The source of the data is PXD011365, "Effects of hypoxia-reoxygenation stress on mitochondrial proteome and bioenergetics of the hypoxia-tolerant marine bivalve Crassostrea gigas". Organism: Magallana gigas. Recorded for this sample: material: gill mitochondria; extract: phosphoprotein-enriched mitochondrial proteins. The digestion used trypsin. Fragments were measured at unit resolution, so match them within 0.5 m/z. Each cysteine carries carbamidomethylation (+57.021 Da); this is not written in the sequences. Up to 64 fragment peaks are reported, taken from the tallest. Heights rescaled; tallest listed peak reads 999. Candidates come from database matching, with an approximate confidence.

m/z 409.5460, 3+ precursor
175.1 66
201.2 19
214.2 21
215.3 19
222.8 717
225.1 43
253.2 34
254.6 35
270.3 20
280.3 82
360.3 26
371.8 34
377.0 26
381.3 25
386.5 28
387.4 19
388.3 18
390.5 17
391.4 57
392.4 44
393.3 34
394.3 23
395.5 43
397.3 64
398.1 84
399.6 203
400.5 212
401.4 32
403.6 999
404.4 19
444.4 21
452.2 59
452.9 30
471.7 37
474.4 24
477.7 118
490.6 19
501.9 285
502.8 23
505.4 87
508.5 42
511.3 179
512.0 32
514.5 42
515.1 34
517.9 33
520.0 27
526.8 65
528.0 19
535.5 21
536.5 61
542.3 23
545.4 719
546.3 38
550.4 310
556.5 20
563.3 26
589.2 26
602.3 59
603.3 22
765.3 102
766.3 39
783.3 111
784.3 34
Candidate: HSVSQEDIRR [high]
Modified residues: none
Molecular formula: C49H83N19O18
Intensity explained: 56%
Cleavages seen: 5 of 9
Measured neutral mass: 1225.616 Da
Stretches of unproven order: V3-E6, I8-R9
Peak assignments: y1 (175.1) | y3 2+ (222.8) | b2 (225.1) | y4 2+ (280.3) | p-H2O 3+ (403.6) | y3 (444.4) | y8 2+ (501.9) | b9 2+ (526.8) | y9 2+ (545.4) | b7-H2O (765.3) | b7-H2O iso1 (766.3) | b7 (783.3) | b7 iso1 (784.3)